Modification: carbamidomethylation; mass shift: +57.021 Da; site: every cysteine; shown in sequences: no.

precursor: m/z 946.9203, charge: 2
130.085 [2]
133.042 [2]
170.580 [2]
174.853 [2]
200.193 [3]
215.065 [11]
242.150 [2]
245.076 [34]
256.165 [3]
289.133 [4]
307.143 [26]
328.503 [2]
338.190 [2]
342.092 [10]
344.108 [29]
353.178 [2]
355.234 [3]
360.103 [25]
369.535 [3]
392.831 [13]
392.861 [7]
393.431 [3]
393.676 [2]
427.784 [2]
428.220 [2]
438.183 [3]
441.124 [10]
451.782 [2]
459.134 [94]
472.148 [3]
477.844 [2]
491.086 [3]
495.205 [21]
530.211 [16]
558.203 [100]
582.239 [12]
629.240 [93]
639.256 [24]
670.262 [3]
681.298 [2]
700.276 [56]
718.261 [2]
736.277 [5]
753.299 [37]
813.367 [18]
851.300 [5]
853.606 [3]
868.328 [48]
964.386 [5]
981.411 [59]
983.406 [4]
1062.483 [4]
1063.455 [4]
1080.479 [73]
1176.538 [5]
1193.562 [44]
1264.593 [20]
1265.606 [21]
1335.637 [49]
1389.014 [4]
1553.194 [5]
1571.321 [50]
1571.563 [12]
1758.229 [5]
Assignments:
307.143	y2
438.183	y3
495.205	y4
582.239	y5
639.256	y6
753.299	y7
868.328	y8
981.411	y9
1080.479	y10
1193.562	y11
1264.593	y12
1335.637	y13
215.065	b2
344.108	b3
459.134	b4
558.203	b5
629.240	b6
700.276	b7
813.367	b8
130.085	y1-NH3
289.133	y2-H2O
736.277	y7-NH3
851.300	y8-NH3
964.386	y9-NH3
1063.455	y10-NH3
1176.538	y11-NH3
441.124	b4-H2O
530.211	a5
242.150	int. VAA
245.076	int. DE
256.165	int. AAL
342.092	int. DED-H2O
355.234	int. VAAL
360.103	int. DED
133.042	imm(C(cam))
1265.606	y12 isotope
Interpretation: [Acetyl]-GDEDVAALVIDNGSGMCK
Assignment confidence: 99%
PTMs: acetylation on the N-terminus | Chemical formula: C76H125N21O31S2 | Calculated monoisotopic mass: 1891.8292 Da | Precursor mass error: -1.7 ppm | Explained intensity: 87% | Cleavages seen: 15 of 17 | Observed mass: 1891.826 Da

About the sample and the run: The sample material stems from Schistosoma mansoni. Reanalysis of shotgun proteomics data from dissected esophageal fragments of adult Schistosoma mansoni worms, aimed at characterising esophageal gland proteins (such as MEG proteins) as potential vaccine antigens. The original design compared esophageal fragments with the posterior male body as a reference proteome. Conditions of this sample: material: esophageal fragment of adult worm; time: adult, 45 days after mouse infection. Proteolytic enzyme: trypsin. The peptides were measured on Q Exactive HF.